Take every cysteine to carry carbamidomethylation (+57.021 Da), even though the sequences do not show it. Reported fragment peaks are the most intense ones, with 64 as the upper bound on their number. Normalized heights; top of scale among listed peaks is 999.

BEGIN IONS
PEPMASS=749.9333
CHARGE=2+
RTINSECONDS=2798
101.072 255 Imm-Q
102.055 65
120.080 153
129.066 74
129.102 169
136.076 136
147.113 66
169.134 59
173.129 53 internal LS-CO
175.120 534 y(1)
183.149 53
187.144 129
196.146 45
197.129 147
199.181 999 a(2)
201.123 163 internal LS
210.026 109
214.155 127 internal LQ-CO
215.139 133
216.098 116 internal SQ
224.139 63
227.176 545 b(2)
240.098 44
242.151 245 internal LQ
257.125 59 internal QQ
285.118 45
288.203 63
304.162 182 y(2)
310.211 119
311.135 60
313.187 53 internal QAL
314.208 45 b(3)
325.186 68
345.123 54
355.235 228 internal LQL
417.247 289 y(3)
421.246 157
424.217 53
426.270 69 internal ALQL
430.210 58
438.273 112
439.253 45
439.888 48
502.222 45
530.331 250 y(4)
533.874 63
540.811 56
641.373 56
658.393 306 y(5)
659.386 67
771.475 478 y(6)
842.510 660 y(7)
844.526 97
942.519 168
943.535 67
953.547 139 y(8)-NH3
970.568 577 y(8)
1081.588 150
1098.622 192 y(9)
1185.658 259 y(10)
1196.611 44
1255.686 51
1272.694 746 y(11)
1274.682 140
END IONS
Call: ILSSQQALQLLQ[Deamidated]R
Certainty: 99%
Modified residues: deamidation on Q12 | Elemental formula: C65H115N19O21 | Monoisotopic mass: 1497.8515 Da | Error: +0.4 ppm | Cleavages seen: 11 of 12 | Species: Homo sapiens

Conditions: The sample was sourced from Homo sapiens. Protease for the digest: trypsin. Ion dissociation was performed by HCD.